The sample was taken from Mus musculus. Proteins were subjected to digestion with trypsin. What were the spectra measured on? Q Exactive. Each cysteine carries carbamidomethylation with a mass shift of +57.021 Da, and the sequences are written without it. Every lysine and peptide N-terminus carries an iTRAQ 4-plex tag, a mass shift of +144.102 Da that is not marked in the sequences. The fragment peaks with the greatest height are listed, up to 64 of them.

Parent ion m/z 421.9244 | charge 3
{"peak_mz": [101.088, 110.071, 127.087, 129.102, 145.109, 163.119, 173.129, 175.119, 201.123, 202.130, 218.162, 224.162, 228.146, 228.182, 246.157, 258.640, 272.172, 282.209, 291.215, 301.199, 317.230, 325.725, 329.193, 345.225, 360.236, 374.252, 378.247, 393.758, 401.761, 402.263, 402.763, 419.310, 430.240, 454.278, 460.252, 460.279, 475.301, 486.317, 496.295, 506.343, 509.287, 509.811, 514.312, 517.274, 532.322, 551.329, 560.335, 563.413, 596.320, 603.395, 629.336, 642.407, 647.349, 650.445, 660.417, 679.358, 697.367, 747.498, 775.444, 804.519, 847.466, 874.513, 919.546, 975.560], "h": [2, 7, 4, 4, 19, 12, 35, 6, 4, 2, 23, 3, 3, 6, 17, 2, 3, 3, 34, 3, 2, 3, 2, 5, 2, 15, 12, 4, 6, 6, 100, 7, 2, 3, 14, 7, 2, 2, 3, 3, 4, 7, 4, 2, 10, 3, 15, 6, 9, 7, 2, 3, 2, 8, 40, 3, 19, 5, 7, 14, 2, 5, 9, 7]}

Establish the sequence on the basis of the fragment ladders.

The neutral mass of the precursor (m/z 421.9244, 3+) is 1262.751 Da.

Start at 19.018 (water plus a proton) and follow the y series from the C-terminus:
y1 291.215: +272.197 = K(+144.10)
y2 563.413: +272.198 = K(+144.10)
y3 650.445: +87.032 = S
y4 747.498: +97.053 = P
y5 804.519: +57.021 = G
y6 919.546: +115.027 = D
The last y ion falls 344.21 short of MH+, which corresponds to possibly L/I + S, or T + V, after taking off the terminal +144.10

Reading the b ions from the N-terminus, with a proton (1.007) as the start:
b1 246.157: +245.150 = T with the terminal +144.10
b2 345.225: +99.068 = V
b3 460.252: +115.027 = D
b4 517.274: +57.022 = G

The match is the peptide TVDGPSKK. Its calculated mass is 1262.756 Da.

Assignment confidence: 0.99
Matched peaks: 145.109 cleaved tag; 218.162 a_1; 246.157 b_1; 282.209 y_2 2+; 291.215 y_1; 317.230 a_2; 325.725 y_3 2+; 345.225 b_2; 360.236 int. SK; 374.252 y_4 2+; 393.758 y_5-H2O 2+; 402.763 y_5 2+; 460.252 b_3; 460.279 y_6 2+; 509.811 y_7 2+; 514.312 int. GPSK; 517.274 b_4; 563.413 y_2; 596.320 b_5-H2O; 650.445 y_3; 747.498 y_4; 804.519 y_5; 919.546 y_6